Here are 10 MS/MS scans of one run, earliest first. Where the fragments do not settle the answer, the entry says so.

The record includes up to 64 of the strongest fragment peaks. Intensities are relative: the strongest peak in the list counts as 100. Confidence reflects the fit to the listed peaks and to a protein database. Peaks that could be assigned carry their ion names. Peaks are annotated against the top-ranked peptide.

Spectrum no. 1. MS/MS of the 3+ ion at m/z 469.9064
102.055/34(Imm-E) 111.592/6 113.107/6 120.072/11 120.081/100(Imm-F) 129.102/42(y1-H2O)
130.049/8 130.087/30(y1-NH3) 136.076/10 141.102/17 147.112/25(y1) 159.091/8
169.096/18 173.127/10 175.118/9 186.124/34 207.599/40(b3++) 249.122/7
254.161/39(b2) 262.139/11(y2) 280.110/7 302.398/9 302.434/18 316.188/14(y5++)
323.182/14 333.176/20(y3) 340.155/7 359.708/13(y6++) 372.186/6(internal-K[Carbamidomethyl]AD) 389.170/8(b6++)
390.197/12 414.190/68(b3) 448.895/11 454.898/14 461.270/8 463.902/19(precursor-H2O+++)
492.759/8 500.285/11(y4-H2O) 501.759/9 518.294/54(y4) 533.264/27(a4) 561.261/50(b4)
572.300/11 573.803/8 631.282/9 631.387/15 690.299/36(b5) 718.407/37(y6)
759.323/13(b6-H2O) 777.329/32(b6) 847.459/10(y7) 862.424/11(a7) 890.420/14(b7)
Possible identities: {"RPC[Carbamidomethyl]FESLK[Carbamidomethyl]ADK": "70%"}
Precursor neutral mass: 1406.697 Da

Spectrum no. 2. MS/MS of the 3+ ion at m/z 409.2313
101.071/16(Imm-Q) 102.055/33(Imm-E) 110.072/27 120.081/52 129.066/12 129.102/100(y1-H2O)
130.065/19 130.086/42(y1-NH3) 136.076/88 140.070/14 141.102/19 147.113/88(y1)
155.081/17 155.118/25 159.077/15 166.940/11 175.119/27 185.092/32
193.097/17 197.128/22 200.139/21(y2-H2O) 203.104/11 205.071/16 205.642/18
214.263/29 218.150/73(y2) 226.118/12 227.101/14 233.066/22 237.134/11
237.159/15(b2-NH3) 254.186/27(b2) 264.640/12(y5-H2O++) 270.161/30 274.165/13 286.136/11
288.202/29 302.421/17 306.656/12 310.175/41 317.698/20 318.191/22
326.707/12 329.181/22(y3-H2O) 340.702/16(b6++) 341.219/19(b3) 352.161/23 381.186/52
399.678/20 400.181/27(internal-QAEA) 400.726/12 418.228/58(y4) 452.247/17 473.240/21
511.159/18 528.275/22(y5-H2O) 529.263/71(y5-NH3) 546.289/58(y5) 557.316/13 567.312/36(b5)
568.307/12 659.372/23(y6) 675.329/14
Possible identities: {"[Delta:H(2)C(2)]-VKSPELQAEAK": "85%"}
Monoisotopic mass: 1224.6714 Da
Precursor mass error: +0.5 ppm
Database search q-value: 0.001
Precursor neutral mass: 1224.672 Da

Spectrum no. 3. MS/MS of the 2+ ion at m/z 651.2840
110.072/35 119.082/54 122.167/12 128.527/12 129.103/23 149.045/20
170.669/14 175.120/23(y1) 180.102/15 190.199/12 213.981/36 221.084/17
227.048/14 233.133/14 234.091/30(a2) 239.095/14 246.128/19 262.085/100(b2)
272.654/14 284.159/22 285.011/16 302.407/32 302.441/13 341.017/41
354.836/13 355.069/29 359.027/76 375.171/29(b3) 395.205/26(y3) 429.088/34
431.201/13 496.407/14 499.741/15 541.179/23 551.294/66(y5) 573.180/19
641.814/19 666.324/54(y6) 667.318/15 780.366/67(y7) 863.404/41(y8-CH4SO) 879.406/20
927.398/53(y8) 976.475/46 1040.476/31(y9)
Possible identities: {"TC[Carbamidomethyl]IM[Oxidation]NN[Deamidated]GVGYR": "99%"}
Formula: C52H84N16O19S2
Monoisotopic mass: 1300.5540 Da
Precursor mass error: -0.4 ppm
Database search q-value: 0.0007
Precursor neutral mass: 1300.553 Da

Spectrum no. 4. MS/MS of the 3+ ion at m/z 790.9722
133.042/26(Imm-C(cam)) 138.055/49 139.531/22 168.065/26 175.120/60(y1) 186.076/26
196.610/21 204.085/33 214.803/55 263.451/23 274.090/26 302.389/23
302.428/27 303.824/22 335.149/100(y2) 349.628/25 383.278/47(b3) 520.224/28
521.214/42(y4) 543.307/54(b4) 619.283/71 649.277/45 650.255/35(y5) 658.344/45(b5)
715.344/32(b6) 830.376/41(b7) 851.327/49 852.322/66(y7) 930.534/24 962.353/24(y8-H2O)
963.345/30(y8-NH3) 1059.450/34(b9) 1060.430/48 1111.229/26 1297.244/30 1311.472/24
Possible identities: {"RLLC[Carbamidomethyl]N[Deamidated]GDNDC[Carbamidomethyl]GDQSDEAN[Deamidated]C[Carbamidomethyl]R": "90%", "RLLC[Carbamidomethyl]N[Deamidated]GDN[Deamidated]DC[Carbamidomethyl]GDQSDEANC[Carbamidomethyl]R": "5%"}
The fragments leave the site open.
Formula: C87H139N31O41S3
Monoisotopic mass: 2369.8907 Da
Precursor mass error: +1.7 ppm
Precursor neutral mass: 2369.895 Da

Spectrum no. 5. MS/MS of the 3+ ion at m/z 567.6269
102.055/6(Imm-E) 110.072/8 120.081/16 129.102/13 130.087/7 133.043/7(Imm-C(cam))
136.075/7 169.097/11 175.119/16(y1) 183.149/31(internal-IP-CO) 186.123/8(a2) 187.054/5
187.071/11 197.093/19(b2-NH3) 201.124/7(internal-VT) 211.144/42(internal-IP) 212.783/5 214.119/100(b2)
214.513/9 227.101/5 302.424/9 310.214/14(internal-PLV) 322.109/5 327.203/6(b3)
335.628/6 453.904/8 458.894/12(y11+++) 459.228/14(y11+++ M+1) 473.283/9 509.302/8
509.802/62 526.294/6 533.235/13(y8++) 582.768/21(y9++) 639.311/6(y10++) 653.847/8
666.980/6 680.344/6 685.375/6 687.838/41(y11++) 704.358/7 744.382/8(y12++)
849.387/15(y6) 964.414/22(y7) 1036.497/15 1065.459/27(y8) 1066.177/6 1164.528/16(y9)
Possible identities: {"VNIPLVTN[Deamidated]EEC[Carbamidomethyl]QKR": "98%"}
Formula: C71H121N21O25S
Monoisotopic mass: 1699.8563 Da
Precursor mass error: +1.5 ppm
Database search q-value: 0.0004
Precursor neutral mass: 1699.859 Da

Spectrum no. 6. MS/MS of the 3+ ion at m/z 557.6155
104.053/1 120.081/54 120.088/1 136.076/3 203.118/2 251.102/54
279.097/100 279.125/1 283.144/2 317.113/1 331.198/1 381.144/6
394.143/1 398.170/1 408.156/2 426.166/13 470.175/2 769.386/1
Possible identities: unassigned
Precursor neutral mass: 1669.825 Da

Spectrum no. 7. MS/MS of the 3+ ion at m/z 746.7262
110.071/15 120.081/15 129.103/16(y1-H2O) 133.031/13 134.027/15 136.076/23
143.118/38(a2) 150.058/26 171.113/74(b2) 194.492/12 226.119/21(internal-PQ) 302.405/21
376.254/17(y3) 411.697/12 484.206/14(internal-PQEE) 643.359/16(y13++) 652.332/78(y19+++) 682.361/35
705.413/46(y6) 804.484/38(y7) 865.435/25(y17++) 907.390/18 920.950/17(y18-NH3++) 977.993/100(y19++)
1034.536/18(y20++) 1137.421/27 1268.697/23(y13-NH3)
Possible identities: {"AVLPQEEEGS[Dehydrated]GGGQLVTEVTKK": "30%"}
Precursor neutral mass: 2237.157 Da

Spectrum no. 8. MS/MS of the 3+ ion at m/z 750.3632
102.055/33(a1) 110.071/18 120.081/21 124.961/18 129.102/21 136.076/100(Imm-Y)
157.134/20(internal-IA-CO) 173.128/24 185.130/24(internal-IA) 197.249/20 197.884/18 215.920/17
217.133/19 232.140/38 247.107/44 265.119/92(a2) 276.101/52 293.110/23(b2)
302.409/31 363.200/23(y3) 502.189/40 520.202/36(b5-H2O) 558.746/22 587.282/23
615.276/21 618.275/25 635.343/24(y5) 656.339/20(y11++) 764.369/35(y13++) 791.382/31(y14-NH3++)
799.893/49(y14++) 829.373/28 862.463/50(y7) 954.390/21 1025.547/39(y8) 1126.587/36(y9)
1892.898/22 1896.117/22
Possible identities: {"EYSGTIASEANTYLNSK[Carbamidomethyl]STR": "40%"}
Precursor neutral mass: 2248.068 Da

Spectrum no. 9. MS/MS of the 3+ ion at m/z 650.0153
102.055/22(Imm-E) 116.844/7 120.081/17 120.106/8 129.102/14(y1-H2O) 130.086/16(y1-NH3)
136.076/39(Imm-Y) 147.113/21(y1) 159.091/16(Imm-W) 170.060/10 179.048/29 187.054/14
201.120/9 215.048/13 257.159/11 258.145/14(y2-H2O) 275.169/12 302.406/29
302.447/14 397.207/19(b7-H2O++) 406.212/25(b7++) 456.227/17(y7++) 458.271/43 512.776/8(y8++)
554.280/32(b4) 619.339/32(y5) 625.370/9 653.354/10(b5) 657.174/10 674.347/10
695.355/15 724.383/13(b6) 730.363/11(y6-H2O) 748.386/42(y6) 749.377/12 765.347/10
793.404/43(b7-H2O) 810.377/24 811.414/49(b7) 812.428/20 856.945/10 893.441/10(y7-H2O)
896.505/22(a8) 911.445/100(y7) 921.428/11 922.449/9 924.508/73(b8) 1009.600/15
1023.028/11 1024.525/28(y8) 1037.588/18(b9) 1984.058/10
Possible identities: {"RPWNVASLIYETK[Carbamidomethyl]GEK": "70%"}
Precursor neutral mass: 1947.024 Da

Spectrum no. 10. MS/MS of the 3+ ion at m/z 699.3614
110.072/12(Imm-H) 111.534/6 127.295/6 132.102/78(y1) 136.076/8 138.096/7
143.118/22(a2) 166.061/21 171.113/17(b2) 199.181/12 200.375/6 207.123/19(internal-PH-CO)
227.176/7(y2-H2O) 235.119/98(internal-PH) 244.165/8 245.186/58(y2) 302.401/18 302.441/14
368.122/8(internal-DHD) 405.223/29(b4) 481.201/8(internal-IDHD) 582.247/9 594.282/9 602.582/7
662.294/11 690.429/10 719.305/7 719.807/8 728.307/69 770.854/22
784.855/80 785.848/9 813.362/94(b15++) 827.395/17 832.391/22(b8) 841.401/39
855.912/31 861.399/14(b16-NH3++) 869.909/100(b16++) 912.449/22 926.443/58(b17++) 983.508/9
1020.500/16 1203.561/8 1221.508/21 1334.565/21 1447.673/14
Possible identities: {"AVPHPDSQPDTIDHDLLLL": "90%"}
Formula: C93H146N24O31
Monoisotopic mass: 2095.0586 Da
Precursor mass error: +1.8 ppm
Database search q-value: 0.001
Precursor neutral mass: 2095.062 Da

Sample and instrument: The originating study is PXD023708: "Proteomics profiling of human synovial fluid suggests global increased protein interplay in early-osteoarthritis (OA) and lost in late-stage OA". The sample was taken from Homo sapiens. Sample conditions: material: synovial fluid; clinical group: knee osteoarthritis. Proteolytic enzyme: trypsin. Fragmentation by HCD; spectra measured on Q Exactive HF-X.